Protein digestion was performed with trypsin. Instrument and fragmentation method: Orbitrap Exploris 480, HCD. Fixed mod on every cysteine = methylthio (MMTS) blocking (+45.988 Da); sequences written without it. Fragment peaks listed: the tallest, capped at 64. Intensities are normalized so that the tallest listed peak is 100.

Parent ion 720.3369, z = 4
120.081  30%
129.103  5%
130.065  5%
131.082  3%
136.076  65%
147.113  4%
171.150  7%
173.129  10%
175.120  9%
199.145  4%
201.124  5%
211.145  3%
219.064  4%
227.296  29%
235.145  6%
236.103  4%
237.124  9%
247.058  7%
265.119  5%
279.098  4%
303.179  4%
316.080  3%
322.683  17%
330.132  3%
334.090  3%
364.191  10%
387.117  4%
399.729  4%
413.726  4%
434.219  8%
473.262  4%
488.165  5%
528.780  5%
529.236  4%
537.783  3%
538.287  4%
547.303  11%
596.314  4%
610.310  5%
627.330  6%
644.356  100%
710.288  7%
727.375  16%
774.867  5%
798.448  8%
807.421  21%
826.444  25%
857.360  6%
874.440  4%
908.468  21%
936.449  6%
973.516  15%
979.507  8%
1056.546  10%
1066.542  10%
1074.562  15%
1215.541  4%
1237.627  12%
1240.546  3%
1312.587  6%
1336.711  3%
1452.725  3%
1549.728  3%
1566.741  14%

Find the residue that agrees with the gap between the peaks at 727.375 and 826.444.
Gap 99.069: valine (V), residue mass 99.068.

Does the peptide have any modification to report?
The answer is no.

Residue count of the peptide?
Peptide length = 24 residues.

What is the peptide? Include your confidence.
VVDREQVFTYVDDPCSATYPLMQR - near certain, 99%

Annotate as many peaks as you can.
y1 at 175.12, y2 at 303.18, y3 at 434.22, y4 at 547.30, y5 at 644.36, y5++ at 322.68, y6 at 807.42, y7 at 908.47, y8 at 979.51, y9 at 1066.54, y10 at 1215.54, y11 at 1312.59, b2 at 199.15, b6 at 727.38, b6++ at 364.19, b7 at 826.44, b7++ at 413.73, b8 at 973.52, b9 at 1074.56, b9++ at 537.78, b10 at 1237.63, b13 at 1566.74, y5-NH3 at 627.33, b9-H2O at 1056.55, b9-H2O++ at 528.78, b10-H2O++ at 610.31, b13-NH3 at 1549.73, b13-H2O++ at 774.87, a2 at 171.15, a7 at 798.45, int(PL) at 211.15, int(PC-CO) at 219.06, int(TY-CO) at 237.12, int(PC) at 247.06, int(TY) at 265.12, int(PCS-H2O) at 316.08, int(VDD) at 330.13, int(PCS) at 334.09, int(DREQ) at 529.24, F immonium at 120.08, Y immonium at 136.08, b9++ isotope at 538.29

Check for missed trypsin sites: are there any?
Yes, 1: after R4.

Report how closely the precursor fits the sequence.
The m/z calculates to 720.3357, so the error is +1.7 ppm.

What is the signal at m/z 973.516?
Peak at m/z 973.516, assigned b8: the first 8 residues (VVDREQVF), charge 1+.